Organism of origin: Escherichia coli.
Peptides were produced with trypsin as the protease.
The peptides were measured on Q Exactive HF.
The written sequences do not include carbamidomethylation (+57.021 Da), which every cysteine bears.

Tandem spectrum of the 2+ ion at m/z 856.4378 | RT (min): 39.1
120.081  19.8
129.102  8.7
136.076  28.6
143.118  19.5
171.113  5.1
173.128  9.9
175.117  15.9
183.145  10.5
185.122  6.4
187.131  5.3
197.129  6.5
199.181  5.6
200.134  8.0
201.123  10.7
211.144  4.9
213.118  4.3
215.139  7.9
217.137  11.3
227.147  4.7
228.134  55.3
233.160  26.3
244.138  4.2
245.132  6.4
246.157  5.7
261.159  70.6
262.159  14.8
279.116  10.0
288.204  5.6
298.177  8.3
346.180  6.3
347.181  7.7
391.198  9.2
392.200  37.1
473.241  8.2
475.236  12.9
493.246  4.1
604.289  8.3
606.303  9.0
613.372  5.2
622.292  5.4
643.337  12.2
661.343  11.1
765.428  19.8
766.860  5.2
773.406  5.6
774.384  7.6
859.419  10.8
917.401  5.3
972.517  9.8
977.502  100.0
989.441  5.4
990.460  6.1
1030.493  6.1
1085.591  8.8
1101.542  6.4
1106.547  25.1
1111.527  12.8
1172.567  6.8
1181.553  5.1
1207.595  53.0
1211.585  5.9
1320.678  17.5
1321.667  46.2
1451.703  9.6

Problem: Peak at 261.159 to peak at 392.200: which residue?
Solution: The step is 131.041; methionine (M) has residue mass 131.040 and matches it.

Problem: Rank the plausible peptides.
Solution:
1. IFMITEPDGTFITAR - 99%

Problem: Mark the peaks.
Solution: imm. F at 120.081, y1 at 175.117, internal IT-H2O at 197.129, internal IT at 215.139, internal MI-CO at 217.137, internal MI at 245.132, y2 at 246.157, b2 at 261.159, internal FM at 279.116, internal MIT at 346.180, b3 at 392.200, internal FMIT at 493.246, y7 at 765.428, y9 at 977.502, y10 at 1106.547, y11 at 1207.595, y12 at 1320.678

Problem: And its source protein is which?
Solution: Uncharacterized protein YcbX (ycbX, P75863), residues 35 to 49.

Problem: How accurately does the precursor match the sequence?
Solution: Error in ppm: -2.4 (calculated m/z 856.4398).

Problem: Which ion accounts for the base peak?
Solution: The ion y9 accounts for m/z 977.502: the last 9 residues (PDGTFITAR), charge 1+.